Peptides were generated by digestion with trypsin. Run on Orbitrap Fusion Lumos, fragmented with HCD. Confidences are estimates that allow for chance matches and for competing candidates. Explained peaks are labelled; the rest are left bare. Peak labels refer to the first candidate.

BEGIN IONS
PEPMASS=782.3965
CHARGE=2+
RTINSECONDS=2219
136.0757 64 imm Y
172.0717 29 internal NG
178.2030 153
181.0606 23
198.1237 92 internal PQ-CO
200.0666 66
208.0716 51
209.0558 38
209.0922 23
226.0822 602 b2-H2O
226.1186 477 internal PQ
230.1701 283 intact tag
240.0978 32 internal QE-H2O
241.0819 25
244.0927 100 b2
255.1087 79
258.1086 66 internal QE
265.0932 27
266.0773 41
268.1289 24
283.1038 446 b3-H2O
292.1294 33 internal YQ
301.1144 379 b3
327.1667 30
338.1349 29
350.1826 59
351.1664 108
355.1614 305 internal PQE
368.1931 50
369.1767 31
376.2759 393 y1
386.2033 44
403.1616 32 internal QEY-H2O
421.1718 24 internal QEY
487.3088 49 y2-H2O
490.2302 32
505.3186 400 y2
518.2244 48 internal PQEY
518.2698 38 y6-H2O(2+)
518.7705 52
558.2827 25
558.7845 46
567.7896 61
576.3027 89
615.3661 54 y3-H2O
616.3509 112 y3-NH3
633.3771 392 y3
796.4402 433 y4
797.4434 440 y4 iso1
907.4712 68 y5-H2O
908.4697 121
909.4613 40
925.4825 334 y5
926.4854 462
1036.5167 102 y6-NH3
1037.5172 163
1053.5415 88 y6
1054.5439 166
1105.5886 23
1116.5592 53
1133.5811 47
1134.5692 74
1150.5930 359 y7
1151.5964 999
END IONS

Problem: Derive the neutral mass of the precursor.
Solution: 1562.778 Da, obtained as 2 × (m/z − 1.00728).

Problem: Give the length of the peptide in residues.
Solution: A total of 11 residues.

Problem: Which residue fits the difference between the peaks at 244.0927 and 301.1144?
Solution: The gap is 57.0217, which matches glycine (G), residue mass 57.0215.

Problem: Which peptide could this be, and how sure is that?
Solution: ENGLPQEYQEK(tmt) (99%)

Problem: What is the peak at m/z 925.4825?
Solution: Peak m/z 925.4825 -> y5: the last 5 residues (EYQEK), charge 1+.